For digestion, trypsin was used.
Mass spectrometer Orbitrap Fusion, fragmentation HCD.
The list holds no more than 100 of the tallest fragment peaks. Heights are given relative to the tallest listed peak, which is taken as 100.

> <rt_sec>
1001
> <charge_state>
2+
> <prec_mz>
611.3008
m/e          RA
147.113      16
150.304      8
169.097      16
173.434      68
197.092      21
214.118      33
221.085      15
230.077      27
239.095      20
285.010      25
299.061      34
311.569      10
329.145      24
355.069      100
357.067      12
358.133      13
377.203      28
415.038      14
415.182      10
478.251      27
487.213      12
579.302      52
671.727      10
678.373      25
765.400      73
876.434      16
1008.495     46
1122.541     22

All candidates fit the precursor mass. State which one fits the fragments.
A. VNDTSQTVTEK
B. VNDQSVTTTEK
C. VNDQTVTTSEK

VNDQSVTTTEK, choice B.

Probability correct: 99%
Interpreted peaks: 147.113 [y1], 197.092 [b2-17], 214.118 [b2], 230.077 [int. ND], 329.145 [b3], 377.203 [y3], 478.251 [y4], 579.302 [y5], 678.373 [y6], 765.400 [y7], 876.434 [y8-17], 1008.495 [y9], 1122.541 [y10]